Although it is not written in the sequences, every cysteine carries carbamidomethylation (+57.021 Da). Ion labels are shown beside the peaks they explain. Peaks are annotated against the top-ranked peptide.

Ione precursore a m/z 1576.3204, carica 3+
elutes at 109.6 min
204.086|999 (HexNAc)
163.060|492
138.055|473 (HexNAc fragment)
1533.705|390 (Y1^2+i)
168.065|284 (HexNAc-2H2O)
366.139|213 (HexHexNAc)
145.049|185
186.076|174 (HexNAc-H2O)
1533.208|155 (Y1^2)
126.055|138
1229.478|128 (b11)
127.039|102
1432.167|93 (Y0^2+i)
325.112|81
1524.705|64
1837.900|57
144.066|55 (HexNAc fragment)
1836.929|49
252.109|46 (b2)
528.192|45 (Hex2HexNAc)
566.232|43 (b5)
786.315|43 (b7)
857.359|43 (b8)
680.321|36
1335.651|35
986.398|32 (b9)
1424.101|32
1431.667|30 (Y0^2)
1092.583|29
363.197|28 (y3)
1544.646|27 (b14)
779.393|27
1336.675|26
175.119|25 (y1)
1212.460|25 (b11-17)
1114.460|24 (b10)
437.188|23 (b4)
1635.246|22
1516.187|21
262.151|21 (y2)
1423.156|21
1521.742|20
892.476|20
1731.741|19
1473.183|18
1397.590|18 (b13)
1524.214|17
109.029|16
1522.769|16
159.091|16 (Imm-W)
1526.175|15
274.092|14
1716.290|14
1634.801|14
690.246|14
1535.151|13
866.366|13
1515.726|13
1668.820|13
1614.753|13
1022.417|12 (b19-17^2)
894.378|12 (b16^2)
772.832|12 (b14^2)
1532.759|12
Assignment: NHNAEGYAEQDPAFWGADSLLVNTSR carrying about 1865 Da of N-glycan of unsettled composition (confidence 0.90)
Measured neutral mass: 4725.939 Da

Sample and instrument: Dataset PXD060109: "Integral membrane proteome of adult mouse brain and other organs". Source species: Mus musculus. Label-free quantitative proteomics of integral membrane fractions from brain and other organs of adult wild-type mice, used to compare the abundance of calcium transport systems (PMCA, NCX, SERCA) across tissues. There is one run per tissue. The proteins were cleaved with trypsin.